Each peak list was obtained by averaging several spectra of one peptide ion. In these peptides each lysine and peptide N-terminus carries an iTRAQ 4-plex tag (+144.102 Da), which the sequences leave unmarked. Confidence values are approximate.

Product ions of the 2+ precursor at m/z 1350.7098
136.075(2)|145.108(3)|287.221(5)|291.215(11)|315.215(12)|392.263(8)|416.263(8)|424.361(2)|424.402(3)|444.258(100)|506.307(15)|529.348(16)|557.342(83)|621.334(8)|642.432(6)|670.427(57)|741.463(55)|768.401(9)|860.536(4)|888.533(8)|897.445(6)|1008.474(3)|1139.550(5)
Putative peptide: GLEILAFPTSQFLNQEFDNTK (99%)
Modifications: only the fixed ones | Molecular formula: C118[13C]6H190N28[15N]2O37 | Intensity explained: 98% | Bonds covered: 13 of 20 | Residues whose order the peaks leave open: G1-L2, P8-L13, N14-Q15
Marked peaks:
  145.11 intact tag
  287.22 a2
  291.22 y1
  315.22 b2
  392.26 y2
  416.26 a3
  444.26 b3
  506.31 y3
  529.35 a4
  557.34 b4
  621.33 y4
  642.43 a5
  670.43 b5
  741.46 b6
  768.40 y5
  860.54 a7
  888.53 b7
  897.45 y6
  1008.47 y7-17
  1139.55 y8

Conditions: Organism(s): Plasmodium falciparum. Fragmentation method: HCD.